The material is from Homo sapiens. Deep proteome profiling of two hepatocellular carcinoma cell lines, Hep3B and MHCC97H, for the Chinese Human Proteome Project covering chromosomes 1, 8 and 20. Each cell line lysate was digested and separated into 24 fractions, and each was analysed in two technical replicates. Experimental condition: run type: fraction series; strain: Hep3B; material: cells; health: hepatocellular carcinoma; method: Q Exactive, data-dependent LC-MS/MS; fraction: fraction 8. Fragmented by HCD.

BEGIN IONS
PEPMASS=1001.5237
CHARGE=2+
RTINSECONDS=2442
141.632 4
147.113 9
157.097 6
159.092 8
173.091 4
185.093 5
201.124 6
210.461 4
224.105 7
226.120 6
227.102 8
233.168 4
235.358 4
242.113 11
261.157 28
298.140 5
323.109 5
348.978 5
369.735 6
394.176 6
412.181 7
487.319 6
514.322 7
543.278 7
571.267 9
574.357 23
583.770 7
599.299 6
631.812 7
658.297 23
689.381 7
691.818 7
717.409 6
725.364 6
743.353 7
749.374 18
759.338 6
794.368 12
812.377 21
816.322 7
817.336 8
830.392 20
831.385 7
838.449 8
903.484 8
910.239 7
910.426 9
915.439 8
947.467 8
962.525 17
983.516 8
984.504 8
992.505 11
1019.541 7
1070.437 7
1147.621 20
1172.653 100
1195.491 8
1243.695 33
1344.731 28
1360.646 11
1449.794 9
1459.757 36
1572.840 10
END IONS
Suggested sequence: SPGSTIDTAPLSSVDSLINK [confident]
Modifications: none; Elemental formula: C85H144N22O33; Calculated mass: 2001.0266 Da; Intensity explained: 58%; Cleavages seen: 13 of 19; Source protein: Cingulin (CGN, Q9P2M7); Position in protein: 165-184; Species: Homo sapiens
Peaks accounted for:
mz,ion
1172.653,y11
1459.757,y14
1243.695,y12
1344.731,y13
261.157,y2
658.297,b7
574.357,y5
812.377,b9-H2O
830.392,b9
962.525,y9
992.505,precursor-H2O++
242.113,b3
1572.840,y15
147.113,y1
543.278,b6
689.381,y6
412.181,b5-H2O
224.105,b3-H2O
487.319,y4
201.124,int. LS
157.097,a2
759.338,b8
185.093,b2
173.091,int. TA